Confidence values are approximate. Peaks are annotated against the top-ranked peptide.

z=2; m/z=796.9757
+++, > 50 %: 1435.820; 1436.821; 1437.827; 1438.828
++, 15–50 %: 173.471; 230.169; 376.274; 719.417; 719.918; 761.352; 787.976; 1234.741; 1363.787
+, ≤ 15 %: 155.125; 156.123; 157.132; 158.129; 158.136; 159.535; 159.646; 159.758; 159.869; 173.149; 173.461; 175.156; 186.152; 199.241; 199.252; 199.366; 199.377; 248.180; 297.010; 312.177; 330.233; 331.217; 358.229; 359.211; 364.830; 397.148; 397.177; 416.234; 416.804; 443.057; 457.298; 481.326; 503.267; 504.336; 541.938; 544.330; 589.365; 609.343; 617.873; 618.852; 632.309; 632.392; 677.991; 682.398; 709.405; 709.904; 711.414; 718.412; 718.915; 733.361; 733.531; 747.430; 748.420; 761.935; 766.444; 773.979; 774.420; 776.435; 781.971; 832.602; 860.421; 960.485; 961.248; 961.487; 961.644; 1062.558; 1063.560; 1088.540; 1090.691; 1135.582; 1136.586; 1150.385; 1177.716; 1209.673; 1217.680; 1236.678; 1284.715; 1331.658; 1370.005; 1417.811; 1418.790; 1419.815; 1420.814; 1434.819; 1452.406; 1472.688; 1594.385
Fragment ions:
y1 376.274
y2 733.531
y3 832.602
y4 961.644
y4++ 481.326
y5 1090.691
y6 1177.716
y6++ 589.365
y7 1234.741
y7++ 617.873
b1 359.211
b2 416.234
b3 503.267
b4 632.309
b5 761.352
b6 860.421
b7 1217.680
b7++ 609.343
a1 331.217
a5 733.361
precursor-H2O++ 787.976
tag ion 230.169
Best match: (+229.16)-EGSEEVK(+229.16)K(+229.16)
Conf.: very high, 99%
Mods: a TMT 6/10/11-plex tag on the N-terminus, a TMT 6/10/11-plex tag on K7 and a TMT 6/10/11-plex tag on K8 | Formula: C61[13C]12H124N13[15N]3O22 | Precursor mass error: -1.3 ppm | From protein: GrpE protein homolog (CTHT_0016060, G0S257) | Taxon: Chaetomium thermophilum | Precursor neutral mass: 1591.937 Da

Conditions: The sample was sourced from Thermochaetoides thermophila. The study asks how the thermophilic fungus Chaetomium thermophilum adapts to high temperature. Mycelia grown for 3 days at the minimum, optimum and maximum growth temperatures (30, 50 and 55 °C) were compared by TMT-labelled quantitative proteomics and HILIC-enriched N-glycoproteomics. The sample: strain: CGMCC 3.17990; material: mycelium; medium: CCM medium; time: 3 days growth; temperature: 30, 50 and 55 °C mixed in one TMT set; fraction: 6. Proteins were subjected to digestion with trypsin. Fragment spectra were generated by HCD and measured on Q Exactive Plus.